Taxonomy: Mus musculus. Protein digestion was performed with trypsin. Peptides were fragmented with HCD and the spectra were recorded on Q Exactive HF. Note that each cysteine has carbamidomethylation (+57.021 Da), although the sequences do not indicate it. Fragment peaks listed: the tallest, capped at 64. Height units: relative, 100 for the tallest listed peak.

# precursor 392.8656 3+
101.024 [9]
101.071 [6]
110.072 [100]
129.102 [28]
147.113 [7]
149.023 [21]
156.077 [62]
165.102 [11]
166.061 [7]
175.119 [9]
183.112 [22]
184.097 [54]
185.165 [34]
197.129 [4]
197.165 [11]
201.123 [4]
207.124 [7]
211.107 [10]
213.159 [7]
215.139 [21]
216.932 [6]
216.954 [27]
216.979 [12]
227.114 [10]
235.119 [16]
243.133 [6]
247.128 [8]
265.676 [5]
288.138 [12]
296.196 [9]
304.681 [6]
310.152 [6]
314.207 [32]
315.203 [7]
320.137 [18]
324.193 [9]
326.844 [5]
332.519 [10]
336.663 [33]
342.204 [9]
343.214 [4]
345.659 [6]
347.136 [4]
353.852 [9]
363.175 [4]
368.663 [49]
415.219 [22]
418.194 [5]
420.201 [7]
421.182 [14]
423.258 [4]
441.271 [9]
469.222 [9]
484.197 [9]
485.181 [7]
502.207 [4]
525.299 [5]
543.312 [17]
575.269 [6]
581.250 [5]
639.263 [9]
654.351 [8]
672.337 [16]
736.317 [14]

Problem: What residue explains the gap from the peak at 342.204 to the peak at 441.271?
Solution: The interval measures 99.067 and matches valine (V), residue mass 99.068.

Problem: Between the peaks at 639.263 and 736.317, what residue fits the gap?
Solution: A difference of 97.054 is observed; it matches proline (P), residue mass 97.053.

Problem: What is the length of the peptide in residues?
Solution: Its length is 9 residues.

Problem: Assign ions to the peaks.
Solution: 110.072 is imm. H; 156.077 is y(1); 368.663 is y(6)^2; 336.663 is y(6)-CH4SO^2; 314.207 is a(2); 320.137 is y(5)^2; 736.317 is y(6); 288.138 is y(5)-CH4SO^2; 227.114 is y(2); 324.193 is b(2)-H2O; 441.271 is b(3); 484.197 is y(4)-H2O; 342.204 is b(2); 639.263 is y(5); 485.181 is y(4)-NH3; 575.269 is y(5)-CH4SO; 101.071 is imm. Q; 310.152 is y(3)-CH4SO; 418.194 is y(7)^2; 581.250 is PHQM[+15.9949]A internal; 423.258 is b(3)-H2O; 363.175 is PHQ internal; 201.123 is a(1); 347.136 is QM[+15.9949]A internal; 502.207 is y(4)

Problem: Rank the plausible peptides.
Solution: {"K[+100.0160]LVPHQM[+15.9949]AH": "90%"}